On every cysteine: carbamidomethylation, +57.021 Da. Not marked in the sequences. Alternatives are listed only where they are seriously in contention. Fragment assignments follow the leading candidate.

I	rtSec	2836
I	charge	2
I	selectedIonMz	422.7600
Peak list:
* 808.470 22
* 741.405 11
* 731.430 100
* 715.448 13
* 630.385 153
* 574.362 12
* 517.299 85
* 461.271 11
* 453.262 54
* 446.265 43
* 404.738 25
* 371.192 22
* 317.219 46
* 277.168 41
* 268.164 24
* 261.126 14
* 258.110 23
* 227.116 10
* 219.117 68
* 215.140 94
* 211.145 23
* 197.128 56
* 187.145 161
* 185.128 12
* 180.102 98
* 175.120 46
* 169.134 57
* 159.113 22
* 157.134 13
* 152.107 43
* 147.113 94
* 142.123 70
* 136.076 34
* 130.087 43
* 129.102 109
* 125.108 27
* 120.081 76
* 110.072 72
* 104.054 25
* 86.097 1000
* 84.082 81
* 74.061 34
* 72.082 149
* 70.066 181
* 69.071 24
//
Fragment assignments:
| m/z | ion |
|---|---|
| 74.061 | Imm-T |
| 84.082 | Imm-K-17 |
| 86.097 | Imm-L/I |
| 129.102 | y1-18 |
| 130.087 | y1-17 |
| 147.113 | y1 |
| 157.134 | int(LA-28) |
| 185.128 | int(LA) |
| 187.145 | a2 |
| 197.128 | b2-18 |
| 215.140 | b2 |
| 258.110 | int(AEG) |
| 317.219 | y3 |
| 371.192 | int(LAEG) |
| 446.265 | y4 |
| 517.299 | y5 |
| 630.385 | y6 |
| 731.430 | y7 |
Peptide call: LTLAEGLK
Confidence: almost certain, 99%
Alternative assignments: none in contention
Molecular formula: C38H69N9O12
Monoisotopic mass: 843.5066 Da
Source protein: Transcriptional regulator, IclR family (Pden_4280, A1BA00)
Position in protein: 231-238
Neutral mass: 843.505 Da
Stretches of unproven order: G6-L7

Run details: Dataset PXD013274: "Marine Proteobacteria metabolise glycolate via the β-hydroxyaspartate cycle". Species: Paracoccus denitrificans PD1222. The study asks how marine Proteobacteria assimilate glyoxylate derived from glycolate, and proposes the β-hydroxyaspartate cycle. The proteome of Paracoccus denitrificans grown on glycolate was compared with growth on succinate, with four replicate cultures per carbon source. Digestion: trypsin. The experiment used Q Exactive as its mass spectrometer.